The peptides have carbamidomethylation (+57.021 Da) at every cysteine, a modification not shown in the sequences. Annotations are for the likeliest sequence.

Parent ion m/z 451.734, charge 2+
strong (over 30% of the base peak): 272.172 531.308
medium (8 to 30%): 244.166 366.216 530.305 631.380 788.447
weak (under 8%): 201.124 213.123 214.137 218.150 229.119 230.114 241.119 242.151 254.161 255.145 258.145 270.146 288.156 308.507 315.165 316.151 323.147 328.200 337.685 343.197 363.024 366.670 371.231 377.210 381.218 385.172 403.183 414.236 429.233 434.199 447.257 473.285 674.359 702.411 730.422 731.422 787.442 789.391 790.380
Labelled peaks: 272.172 [y2 +PR], 229.119 [b2 +LD], 429.233 [b3 +K[+72.0211]], 316.151 [b5^2 +SD], 254.161 [y2-18], 255.145 [y2-17], 201.124 [a2], 385.172 [internal DK[+72.0211]S-18], 403.183 [internal DK[+72.0211]S]
Proposed sequence: LDK[+72.0211]SDPR
Match probability: 85%
PTMs: lactylation on K3 | Formula: C37H63N11O15 | Calculated monoisotopic mass: 901.4505 Da | Intensity explained: 39% | Bonds covered: 3 of 6 | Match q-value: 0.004 | Species: Homo sapiens | Precursor neutral mass: 901.453 Da | Stretches of unproven order: L1-D2, S4-D5, P6-R7

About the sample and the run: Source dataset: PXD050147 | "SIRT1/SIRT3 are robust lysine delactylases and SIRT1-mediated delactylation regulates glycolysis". In terms of species, the sample is from Homo sapiens. Peptides were produced with trypsin as the protease. Measured on Q Exactive HF (HCD).